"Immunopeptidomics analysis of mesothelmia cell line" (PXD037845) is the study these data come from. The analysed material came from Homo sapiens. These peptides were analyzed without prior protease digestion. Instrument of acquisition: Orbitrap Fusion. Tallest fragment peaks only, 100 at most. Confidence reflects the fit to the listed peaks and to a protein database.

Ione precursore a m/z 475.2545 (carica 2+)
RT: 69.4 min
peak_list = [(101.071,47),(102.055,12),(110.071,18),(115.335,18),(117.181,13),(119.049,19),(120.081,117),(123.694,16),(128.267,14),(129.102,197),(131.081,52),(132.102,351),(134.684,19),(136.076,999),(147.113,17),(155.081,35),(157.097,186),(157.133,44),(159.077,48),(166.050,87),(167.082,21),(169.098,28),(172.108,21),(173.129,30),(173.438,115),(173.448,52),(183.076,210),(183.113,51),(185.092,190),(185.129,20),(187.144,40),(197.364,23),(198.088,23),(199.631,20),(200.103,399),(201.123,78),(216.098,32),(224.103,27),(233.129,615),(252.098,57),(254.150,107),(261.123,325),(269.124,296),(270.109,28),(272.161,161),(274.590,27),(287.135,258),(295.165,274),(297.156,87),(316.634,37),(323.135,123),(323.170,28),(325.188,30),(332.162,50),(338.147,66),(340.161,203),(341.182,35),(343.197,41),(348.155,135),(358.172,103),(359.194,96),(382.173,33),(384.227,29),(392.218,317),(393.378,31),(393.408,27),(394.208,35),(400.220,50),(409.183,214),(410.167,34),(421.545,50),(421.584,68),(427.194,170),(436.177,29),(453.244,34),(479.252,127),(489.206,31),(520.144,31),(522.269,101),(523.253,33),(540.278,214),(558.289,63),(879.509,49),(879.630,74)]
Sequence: AQSALSPYL (confidence 99%)
Mods: none; Chemical formula: C43H68N10O14; Calculated mass: 948.4916 Da; Error: +2.9 ppm; Explained intensity: 71%; Taxon: Homo sapiens; Precursor neutral mass: 948.494 Da
Annotated peaks: 101.071 [imm Q]; 131.081 [int. SA-CO]; 132.102 [y1]; 136.076 [imm Y]; 157.097 [int. SP-CO]; 157.133 [int. AL-CO]; 159.077 [int. SA]; 167.082 [int. SP-H2O]; 172.108 [a2]; 173.129 [int. LS-CO]; 183.076 [b2-NH3]; 183.113 [int. LS-H2O]; 185.092 [int. SP]; 185.129 [int. AL]; 198.088 [int. QS-H2O]; 200.103 [b2]; 201.123 [int. LS]; 216.098 [int. QS]; 233.129 [int. PY-CO]; 254.150 [int. SAL-H2O]; 261.123 [int. PY]; 269.124 [b3-H2O]; 270.109 [b3-NH3]; 272.161 [int. SAL]; 287.135 [b3]; 295.165 [y2]; 340.161 [b4-H2O]; 348.155 [int. SPY]; 358.172 [b4]; 359.194 [int. SALS]; 392.218 [y3]; 400.220 [int. QSAL]; 453.244 [b5-H2O]; 479.252 [y4]; 540.278 [b6-H2O]; 558.289 [b6]